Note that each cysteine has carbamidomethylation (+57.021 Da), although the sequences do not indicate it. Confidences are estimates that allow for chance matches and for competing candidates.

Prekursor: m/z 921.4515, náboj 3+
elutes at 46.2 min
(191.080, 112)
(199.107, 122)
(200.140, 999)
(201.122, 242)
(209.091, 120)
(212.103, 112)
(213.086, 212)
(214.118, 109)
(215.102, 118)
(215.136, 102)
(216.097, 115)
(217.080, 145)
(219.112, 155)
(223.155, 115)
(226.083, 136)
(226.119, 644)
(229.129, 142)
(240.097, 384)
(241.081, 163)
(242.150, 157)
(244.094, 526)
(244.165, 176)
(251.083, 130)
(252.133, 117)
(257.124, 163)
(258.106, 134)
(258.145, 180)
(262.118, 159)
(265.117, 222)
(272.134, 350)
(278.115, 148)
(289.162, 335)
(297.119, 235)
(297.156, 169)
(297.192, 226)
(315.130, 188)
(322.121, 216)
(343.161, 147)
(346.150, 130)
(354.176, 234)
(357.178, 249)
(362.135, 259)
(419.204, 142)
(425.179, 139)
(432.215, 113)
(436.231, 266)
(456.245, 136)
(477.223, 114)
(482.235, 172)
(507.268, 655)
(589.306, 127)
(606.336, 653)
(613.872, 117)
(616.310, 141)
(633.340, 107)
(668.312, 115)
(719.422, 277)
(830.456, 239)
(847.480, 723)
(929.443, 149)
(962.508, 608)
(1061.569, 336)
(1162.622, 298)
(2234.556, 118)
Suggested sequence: EPAKPQQQGQETDYTVDQLVAFNR (prob. 90%)
Formula: C119H184N34O42
Calculated mass: 2761.3307 Da
Error: +0.7 ppm
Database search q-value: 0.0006
Order taken from the database: E1-Y14, N23-R24
Ions assigned: 847.480 y(7), 507.268 y(4), 606.336 y(5), 962.508 y(8), 272.134 y(2)-NH3, 1061.569 y(9), 289.162 y(2), 1162.622 y(10), 719.422 y(6), 436.231 y(3), 357.178 int DQL, 830.456 y(7)-NH3, 297.119 int GQE-H2O, 354.176 int PQQ, 297.192 int PAK, 315.130 int GQE, 482.235 int PQQQ, 343.161 int VDQ, 419.204 y(3)-NH3, 456.245 int VDQL, 589.306 y(5)-NH3, 199.107 a(2), 209.091 b(2)-H2O, 633.340 b(6)-H2O

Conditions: Peptides were generated by digestion with trypsin. For these spectra the fragmentation method was HCD.